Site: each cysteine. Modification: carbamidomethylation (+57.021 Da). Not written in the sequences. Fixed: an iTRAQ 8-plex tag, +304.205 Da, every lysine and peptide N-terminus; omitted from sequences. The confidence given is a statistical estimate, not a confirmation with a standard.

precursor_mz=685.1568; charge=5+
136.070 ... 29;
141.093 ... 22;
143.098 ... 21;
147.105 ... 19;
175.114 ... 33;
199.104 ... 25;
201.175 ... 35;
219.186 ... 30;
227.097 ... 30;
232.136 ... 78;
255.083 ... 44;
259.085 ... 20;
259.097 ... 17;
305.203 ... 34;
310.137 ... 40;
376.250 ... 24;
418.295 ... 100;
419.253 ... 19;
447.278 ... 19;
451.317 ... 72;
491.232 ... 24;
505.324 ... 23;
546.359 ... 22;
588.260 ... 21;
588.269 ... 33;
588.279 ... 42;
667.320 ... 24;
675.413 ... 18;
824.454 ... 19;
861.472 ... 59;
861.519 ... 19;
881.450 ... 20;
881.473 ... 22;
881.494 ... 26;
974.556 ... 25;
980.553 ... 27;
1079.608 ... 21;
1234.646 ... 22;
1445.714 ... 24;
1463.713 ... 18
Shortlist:
1. ISSNNSNNVGDGLAFFIAAPETTIPPGSNGR | low, 60%
Observed mass: 3420.748 Da
Fragment assignments: 418.295 = b1 | 232.136 = y2 | 1445.714 = b12-H2O | 667.320 = y7-NH3 | 505.324 = b2 | 1234.646 = b9 | 881.450 = y9-NH3 | 1463.713 = b12

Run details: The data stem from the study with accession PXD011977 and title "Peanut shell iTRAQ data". Biological source: Arachis hypogaea. The sample: run type: fraction series; material: shell; extract: high-pH reversed-phase peptide fraction; itraq channels: mixed treatment conditions. Cleavage enzyme: trypsin. Spectra were acquired on TripleTOF 5600.